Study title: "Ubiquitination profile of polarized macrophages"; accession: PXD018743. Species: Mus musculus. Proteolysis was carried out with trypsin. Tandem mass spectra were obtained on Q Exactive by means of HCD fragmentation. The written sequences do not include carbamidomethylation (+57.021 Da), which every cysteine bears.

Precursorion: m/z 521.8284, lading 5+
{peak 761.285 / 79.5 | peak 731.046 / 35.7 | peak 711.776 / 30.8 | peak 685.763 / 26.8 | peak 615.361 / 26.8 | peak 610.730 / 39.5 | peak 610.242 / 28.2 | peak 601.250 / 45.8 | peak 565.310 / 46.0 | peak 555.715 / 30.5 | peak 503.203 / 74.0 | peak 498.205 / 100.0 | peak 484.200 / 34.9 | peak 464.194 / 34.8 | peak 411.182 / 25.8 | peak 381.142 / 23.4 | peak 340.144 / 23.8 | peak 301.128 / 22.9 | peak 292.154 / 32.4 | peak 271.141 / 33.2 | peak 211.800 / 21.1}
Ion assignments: 464.194 [y3 +CER], 601.250 [y4 +H], 301.128 [y4++], 761.285 [y5 +C], 381.142 [y5++], 711.776 [y11++], 340.144 [b3 +AMH], 411.182 [b4 +A], 498.205 [b5 +S], 610.242 [y9-H2O++], 610.730 [y9-NH3++]
Proposed sequence: AMHASLSGK[GG]ADGQQNSFCHCER
Estimated probability: 90%
Runners-up: none in contention
PTMs: a diglycine remnant of ubiquitin on K9
Elemental formula: C103H161N37O37S3
Theoretical neutral mass: 2604.1016 Da
Precursor error: +1.5 ppm
Matched intensity: 56%
Protein: Sterol regulatory element-binding protein 2 (Srebf2, Q3U1N2)
Location: 915-936
Taxon: Mus musculus
Order not fixed by the main ion series: A1-H3, L6-D11, G12-F17, C20-R22